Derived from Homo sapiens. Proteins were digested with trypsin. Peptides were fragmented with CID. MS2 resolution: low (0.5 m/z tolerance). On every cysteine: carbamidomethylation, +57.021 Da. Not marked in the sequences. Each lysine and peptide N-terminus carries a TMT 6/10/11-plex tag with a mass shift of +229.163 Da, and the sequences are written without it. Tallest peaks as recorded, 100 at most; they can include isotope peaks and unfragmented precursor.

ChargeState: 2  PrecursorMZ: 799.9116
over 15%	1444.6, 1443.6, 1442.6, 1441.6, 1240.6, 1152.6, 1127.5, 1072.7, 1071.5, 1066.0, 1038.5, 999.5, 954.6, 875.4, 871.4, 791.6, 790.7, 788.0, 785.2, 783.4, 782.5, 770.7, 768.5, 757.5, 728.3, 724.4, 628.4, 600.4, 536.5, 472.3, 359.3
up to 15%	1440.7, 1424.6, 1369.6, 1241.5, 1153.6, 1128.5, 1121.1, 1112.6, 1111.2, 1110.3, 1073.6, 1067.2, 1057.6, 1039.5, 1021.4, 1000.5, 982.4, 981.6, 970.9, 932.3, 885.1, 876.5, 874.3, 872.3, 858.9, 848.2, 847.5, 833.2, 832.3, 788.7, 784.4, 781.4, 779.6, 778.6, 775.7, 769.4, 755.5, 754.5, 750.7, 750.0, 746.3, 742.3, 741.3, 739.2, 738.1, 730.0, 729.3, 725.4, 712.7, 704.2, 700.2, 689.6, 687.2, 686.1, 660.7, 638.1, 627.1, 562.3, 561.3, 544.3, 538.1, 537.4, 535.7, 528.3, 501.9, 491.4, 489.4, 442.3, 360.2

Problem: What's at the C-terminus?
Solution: Arginine, R.

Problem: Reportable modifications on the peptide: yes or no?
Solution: None to report.

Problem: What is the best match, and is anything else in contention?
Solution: ELQQFYNSQGR
ID confidence: 99%

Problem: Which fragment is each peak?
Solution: 359.3 [b1], 360.2 [y3], 472.3 [b2], 544.3 [y5-NH3], 561.3 [y5], 600.4 [b3], 724.4 [y6], 725.4 [y6 M+1], 728.3 [b4], 729.3 [b4 M+1], 847.5 [a5], 871.4 [y7], 872.3 [y7 M+1], 875.4 [b5], 876.5 [b5 M+1], 999.5 [y8], 1000.5 [y8 M+1], 1021.4 [b6-NH3], 1038.5 [b6], 1039.5 [b6 M+1], 1127.5 [y9], 1128.5 [y9 M+1], 1152.6 [b7], 1153.6 [b7 M+1], 1240.6 [y10], 1241.5 [y10 M+1], 1424.6 [b10]

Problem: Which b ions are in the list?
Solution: b1, b2, b3, b4, b5, b6, b7 and b10.

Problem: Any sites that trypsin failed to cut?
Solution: Zero.

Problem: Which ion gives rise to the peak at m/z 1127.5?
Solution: m/z 1127.5 is identified as y9, representing the last 9 residues (QQFYNSQGR), charge 1+.

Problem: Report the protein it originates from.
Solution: Interferon regulatory factor 8 (IRF8, Q02556), residues 330 to 340.